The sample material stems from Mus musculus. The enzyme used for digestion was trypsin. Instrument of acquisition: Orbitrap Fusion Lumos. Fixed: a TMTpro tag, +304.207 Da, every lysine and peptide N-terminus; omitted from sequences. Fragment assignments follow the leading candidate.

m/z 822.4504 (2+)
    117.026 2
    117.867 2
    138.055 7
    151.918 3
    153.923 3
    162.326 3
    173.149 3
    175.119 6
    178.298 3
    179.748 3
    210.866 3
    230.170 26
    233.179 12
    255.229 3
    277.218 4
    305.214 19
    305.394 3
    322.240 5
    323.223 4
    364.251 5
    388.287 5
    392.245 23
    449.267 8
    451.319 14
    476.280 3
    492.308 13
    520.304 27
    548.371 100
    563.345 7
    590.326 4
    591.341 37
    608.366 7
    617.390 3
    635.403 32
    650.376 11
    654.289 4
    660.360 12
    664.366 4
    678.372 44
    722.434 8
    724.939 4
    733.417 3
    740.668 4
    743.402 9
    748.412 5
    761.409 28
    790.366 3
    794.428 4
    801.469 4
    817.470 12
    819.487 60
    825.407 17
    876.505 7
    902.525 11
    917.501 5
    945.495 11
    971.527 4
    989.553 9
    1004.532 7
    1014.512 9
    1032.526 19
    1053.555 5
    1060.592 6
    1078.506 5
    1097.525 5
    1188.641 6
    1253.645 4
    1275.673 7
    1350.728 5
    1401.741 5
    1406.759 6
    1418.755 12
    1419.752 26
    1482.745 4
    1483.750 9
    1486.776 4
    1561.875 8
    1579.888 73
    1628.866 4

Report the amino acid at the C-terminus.
Lysine, written K.

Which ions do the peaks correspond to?
intact tag 305.21; a1 364.25; b1 392.25; b2 449.27; y1 451.32; a3 492.31; b3 520.30; y2 548.37; a4 563.35; b4 591.34; y3-H2O 617.39; y3 635.40; a5 650.38; b5-H2O 660.36; b5 678.37; y4 722.43; b6-CH4SO 761.41; y5-H2O 801.47; y5 819.49; b6 825.41; y6-CH4SO 902.53; b8-CH4SO 945.50; y7-CH4SO 989.55; b9-CH4SO 1032.53; y7 1053.56; y8-CH4SO 1060.59; b9-H2O 1078.51

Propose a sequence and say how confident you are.
SGAASM(ox)PSSPK
Match probability: 0.99
Close rivals: none

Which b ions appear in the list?
b1, b2, b3, b4, b5 and b6.

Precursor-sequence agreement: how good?
By calculation the m/z is 822.4496, which means an error of +1.0 ppm.

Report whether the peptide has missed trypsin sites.
Zero missed sites.

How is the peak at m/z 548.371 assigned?
m/z 548.371 is due to y2, that is, the last 2 residues (PK), charge 1+.